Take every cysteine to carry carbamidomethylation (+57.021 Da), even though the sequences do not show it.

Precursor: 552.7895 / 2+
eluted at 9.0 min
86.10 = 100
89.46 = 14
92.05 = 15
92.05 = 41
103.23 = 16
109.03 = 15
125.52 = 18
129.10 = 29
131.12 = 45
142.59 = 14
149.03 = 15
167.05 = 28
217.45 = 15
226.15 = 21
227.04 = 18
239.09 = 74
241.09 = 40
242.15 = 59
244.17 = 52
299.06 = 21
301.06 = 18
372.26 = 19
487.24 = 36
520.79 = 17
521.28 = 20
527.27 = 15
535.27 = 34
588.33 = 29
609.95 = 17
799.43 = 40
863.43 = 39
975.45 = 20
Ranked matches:
1. LQM(+15.99)QSEKPK | near certain
Modified residues: oxidation on M3 | Precursor error: -0.0 ppm | Intensity explained: 44% | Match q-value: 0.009 | Observed mass: 1103.564 Da | Order taken from the database: L1-Q2, M3-Q4, S5-E6, P8-K9
Peak identities: 86.10 (immonium L/I); 242.15 (b2+); 244.17 (y2+); 799.43 (y7-CH4SO+); 863.43 (y7+); 487.24 (y8-H2O++); 129.10 (y1-H2O+); 588.33 (y5+); 226.15 (y2-H2O+); 372.26 (y3+)

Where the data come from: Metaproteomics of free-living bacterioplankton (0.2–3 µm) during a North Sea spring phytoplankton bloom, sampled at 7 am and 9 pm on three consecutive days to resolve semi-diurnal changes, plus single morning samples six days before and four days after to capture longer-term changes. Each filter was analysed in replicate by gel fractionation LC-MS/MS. Experimental condition: organism: bacterioplankton community (unclassified bacteria); material: seawater, 0.2-3 µm filter fraction (free-living bacteria); setting: coastal North Sea, 1 m depth, spring phytoplankton bloom; time: sampling day 7; time of day: 9 pm (late); fraction: gel slice 20. The protein sample was treated with trypsin for digestion. Recorded with HCD fragmentation (instrument: Q Exactive).